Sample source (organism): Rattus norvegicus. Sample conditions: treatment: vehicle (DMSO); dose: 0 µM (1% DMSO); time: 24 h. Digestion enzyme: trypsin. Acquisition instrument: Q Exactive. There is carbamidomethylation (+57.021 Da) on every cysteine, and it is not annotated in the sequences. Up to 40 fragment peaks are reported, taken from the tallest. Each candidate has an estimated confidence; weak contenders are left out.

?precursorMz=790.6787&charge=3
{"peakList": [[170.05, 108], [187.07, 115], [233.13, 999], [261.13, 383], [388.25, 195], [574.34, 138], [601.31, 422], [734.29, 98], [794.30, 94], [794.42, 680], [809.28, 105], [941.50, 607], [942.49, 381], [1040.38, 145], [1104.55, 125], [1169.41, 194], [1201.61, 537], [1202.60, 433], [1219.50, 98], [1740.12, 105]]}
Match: GTDKCSCSSGEPYFGYWGALK, highly likely
Elemental formula: C104H148N26O34S2 | Bonds covered: 8 of 20 | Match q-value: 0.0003 | Order taken from the database: G1-C7, S8-G10, G15-Y16, G18-K21
Assigned peaks: 187.07 GE internal | 233.13 PY-CO internal | 261.13 PY internal | 388.25 y4 | 574.34 y5 | 601.31 y10^2 | 794.42 y7 | 809.28 b7 | 941.50 y8 | 1040.38 b10 | 1104.55 y9 | 1169.41 b11 | 1201.61 y10